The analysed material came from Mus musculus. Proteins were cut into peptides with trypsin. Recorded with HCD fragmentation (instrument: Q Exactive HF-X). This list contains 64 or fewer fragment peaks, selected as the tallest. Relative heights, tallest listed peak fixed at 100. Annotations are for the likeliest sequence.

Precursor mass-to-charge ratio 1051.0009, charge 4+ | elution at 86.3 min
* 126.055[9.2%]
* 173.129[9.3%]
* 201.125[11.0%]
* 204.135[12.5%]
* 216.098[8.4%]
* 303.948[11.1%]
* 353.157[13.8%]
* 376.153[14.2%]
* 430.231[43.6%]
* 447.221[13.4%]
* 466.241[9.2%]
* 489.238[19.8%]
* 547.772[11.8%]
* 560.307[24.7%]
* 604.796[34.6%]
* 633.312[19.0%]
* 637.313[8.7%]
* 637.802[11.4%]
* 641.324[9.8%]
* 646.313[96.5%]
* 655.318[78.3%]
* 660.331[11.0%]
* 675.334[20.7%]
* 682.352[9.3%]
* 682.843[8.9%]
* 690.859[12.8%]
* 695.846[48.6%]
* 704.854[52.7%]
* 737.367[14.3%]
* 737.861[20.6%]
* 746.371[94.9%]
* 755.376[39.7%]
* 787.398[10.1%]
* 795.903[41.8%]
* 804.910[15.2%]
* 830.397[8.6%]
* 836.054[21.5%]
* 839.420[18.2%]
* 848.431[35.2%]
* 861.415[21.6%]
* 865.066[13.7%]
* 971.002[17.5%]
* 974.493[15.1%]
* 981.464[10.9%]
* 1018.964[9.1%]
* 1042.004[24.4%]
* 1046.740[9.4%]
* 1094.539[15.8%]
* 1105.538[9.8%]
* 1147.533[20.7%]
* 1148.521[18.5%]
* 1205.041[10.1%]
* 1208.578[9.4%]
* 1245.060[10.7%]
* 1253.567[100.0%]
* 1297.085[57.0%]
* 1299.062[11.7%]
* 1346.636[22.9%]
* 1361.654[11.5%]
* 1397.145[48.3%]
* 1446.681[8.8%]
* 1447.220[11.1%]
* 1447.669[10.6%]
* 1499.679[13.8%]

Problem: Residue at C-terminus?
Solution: Lysine, K.

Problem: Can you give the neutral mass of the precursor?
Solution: Computed: 4199.974 Da. Method: (m/z − 1.00728) × 4.

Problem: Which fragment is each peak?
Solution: y2 +GK (204.135); y4 +NE (447.221); y5 +L (560.307); y6 +D (675.334); y7 +W (861.415); y8 +L (974.493); y9 +M (1105.538); y12 +GQA (1361.654); y19++ (1018.964); y22++ +GSL (1147.533); y23++ +D (1205.041); y24++ +P (1253.567); y24+++ (836.054); y25++ +S (1297.085); y25+++ (865.066); y26++ +V (1346.636); y27++ +T (1397.145); y28++ +V (1446.681); b2 +TN (216.098); b3 +H (353.157); b4 +I (466.241); b9 (981.464); b10 +L (1094.539); b10++ (547.772); b11 +N (1208.578); b11++ (604.796); b12++ +T (655.318); b13++ +V (704.854); b14++ +T (755.376); b15++ +V (804.910); b16++ +S (848.431); y24-NH3++ (1245.060); b12-H2O++ (646.313); b13-H2O++ (695.846); b14-H2O++ (746.371); b15-H2O++ (795.903); b16-H2O++ (839.420); p-NH3++++ (1046.740); internal-TV-CO (173.129); internal-TV (201.125)

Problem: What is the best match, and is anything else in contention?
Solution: TNHIGHTGYLNTVTVSPDGSLC[Carbamidomethyl]ASGGKDGQAMLWDLNEGK
Reliability: very high
Other possibilities: none found